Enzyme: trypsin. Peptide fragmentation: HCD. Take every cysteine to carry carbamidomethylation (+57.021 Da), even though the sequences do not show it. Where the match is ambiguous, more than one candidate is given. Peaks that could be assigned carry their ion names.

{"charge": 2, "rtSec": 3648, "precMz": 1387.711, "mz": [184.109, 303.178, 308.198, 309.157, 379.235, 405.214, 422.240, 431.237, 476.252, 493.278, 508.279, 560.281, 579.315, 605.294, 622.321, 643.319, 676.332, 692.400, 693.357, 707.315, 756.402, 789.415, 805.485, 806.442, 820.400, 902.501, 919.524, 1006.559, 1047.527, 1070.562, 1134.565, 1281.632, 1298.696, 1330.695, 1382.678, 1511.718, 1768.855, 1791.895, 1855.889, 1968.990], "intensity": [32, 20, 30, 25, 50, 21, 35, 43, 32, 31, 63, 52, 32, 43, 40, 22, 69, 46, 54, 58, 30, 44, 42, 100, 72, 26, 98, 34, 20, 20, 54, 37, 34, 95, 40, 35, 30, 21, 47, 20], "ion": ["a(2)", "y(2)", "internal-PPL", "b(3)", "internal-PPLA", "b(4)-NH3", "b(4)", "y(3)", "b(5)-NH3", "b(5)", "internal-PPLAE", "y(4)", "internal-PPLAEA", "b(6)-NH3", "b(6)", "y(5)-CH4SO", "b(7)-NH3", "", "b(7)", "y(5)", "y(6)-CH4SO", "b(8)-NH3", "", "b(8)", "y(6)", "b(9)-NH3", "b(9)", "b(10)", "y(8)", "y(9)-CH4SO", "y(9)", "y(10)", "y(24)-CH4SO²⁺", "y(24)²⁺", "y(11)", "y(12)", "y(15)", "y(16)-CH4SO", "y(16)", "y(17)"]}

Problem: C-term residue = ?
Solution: Arginine (R).

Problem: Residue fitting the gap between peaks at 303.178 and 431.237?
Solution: The interval measures 128.059 and matches glutamine (Q), residue mass 128.059.

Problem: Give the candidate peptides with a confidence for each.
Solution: NPPLAEALLSGSLETFSQVLM(ox)EQQR [0.99]

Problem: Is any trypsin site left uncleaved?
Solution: Zero.